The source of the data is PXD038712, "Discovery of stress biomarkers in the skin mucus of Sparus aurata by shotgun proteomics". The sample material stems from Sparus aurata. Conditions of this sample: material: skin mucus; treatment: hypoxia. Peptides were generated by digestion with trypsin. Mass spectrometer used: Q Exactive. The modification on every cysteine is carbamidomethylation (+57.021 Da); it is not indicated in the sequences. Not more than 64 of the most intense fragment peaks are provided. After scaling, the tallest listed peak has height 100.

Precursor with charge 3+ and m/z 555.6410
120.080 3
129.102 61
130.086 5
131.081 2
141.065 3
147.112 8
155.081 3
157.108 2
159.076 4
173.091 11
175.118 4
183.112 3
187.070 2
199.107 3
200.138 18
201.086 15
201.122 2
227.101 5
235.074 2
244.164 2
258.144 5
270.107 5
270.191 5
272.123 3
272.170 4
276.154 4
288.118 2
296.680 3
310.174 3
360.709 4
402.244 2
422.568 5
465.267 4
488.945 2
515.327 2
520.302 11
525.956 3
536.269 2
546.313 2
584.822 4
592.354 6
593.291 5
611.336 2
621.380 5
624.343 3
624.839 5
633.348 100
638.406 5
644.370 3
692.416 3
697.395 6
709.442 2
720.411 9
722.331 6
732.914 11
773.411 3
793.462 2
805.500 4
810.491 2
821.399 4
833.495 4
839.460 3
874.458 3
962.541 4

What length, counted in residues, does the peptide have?
Its length is 15 residues.

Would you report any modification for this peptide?
No, nothing to report.

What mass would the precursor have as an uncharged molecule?
It is 1663.901 Da, since (m/z − 1.00728) × 3 gives that value.

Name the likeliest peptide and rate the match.
* AEAKPETQTAPLRPR - 99%

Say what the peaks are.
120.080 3 n/a
129.102 61 n/a
130.086 5 n/a
131.081 2 n/a
141.065 3 n/a
147.112 8 n/a
155.081 3 n/a
157.108 2 y(1)-18
159.076 4 n/a
173.091 11 a(2)
175.118 4 y(1)
183.112 3 n/a
187.070 2 n/a
199.107 3 internal-PE-28
200.138 18 internal-AK
201.086 15 b(2)
201.122 2 n/a
227.101 5 internal-PE
235.074 2 n/a
244.164 2 n/a
258.144 5 n/a
270.107 5 n/a
270.191 5 internal-LR
272.123 3 b(3)
272.170 4 y(2)
276.154 4 n/a
288.118 2 n/a
296.680 3 n/a
310.174 3 n/a
360.709 4 n/a
402.244 2 n/a
422.568 5 n/a
465.267 4 y(12)(3+)
488.945 2 y(13)(3+)
515.327 2 n/a
520.302 11 y(9)(2+)
525.956 3 n/a
536.269 2 n/a
546.313 2 n/a
584.822 4 y(10)(2+)
592.354 6 n/a
593.291 5 n/a
611.336 2 n/a
621.380 5 y(5)-17
624.343 3 y(11)-18(2+)
624.839 5 y(11)-17(2+)
633.348 100 y(11)(2+)
638.406 5 y(5)
644.370 3 n/a
692.416 3 y(6)-17
697.395 6 y(12)(2+)
709.442 2 y(6)
720.411 9 n/a
722.331 6 n/a
732.914 11 y(13)(2+)
773.411 3 n/a
793.462 2 y(7)-17
805.500 4 n/a
810.491 2 y(7)
821.399 4 n/a
833.495 4 n/a
839.460 3 n/a
874.458 3 n/a
962.541 4 n/a
Likely also present: ASEVEGPEYK, charge 2, m/z 554.76; its peaks: y(1) 147.112; b(2) 159.076; b(3) 288.118; y(2) 310.174; y(4) 536.269; y(5) 593.291; y(6) 722.331; y(7) 821.399